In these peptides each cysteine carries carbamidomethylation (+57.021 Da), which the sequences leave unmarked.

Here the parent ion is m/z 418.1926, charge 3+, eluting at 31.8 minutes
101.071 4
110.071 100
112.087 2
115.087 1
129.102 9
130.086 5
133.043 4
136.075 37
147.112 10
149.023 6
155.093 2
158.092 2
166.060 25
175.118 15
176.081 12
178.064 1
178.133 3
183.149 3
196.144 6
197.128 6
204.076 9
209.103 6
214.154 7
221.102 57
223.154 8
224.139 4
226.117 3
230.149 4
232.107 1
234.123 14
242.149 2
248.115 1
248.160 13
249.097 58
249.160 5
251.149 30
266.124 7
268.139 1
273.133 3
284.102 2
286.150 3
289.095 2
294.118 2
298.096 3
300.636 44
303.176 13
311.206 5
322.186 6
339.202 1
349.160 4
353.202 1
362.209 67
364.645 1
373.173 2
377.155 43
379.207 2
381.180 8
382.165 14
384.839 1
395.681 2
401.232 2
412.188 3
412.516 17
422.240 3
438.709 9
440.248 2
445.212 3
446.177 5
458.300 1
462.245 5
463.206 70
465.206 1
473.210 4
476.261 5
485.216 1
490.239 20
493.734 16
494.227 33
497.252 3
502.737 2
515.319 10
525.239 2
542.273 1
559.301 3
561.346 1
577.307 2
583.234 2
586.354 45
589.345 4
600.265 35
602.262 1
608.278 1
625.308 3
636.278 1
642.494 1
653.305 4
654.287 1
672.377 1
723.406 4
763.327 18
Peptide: [Gln->pyro-Glu]-QHQLYHCQR
Confidence: 99%
Modified residues: cyclisation to pyroglutamate on the N-terminus; Formula: C53H77N19O15S; Calculated monoisotopic mass: 1251.5567 Da; Explained intensity: 63%; Protein match: Ciliary microtubule inner protein 2A (CIMIP2A, Q6J272); Location: 172-180; Species: Homo sapiens; Precursor neutral mass: 1251.556 Da
Identified fragments: {"110.07": "Imm-H", "463.21": "y3", "249.10": "b2", "221.10": "a2", "300.64": "y4^2", "377.16": "b3", "136.08": "Imm-Y", "600.27": "y4", "494.23": "y7-NH3^2", "490.24": "b4", "763.33": "y5", "412.52": "p-NH3^3", "175.12": "y1", "382.17": "y5^2", "303.18": "y2", "438.71": "y6^2", "381.18": "y8^3", "266.12": "int HQ", "214.15": "int QL-CO", "462.25": "a4", "446.18": "y3-NH3", "101.07": "Imm-Q", "473.21": "b4-NH3", "349.16": "a3", "133.04": "Imm-C(cam)", "653.31": "b5", "286.15": "y2-NH3", "625.31": "a5", "298.10": "int HC", "412.19": "p-H2O^3", "379.21": "int HQL", "395.68": "b6^2", "242.15": "int QL", "502.74": "y7^2", "112.09": "Imm-R-NH3", "583.23": "y4-NH3", "158.09": "y1-NH3", "289.10": "int CQ", "542.27": "int HQLY", "636.28": "b5-NH3", "232.11": "y3^2"}

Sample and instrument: The sample was prepared from Homo sapiens. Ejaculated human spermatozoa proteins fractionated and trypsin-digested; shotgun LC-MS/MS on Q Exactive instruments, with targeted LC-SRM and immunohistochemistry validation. Recorded for this sample: material: ejaculated spermatozoa. The protease used was trypsin. For these spectra the fragmentation method was HCD.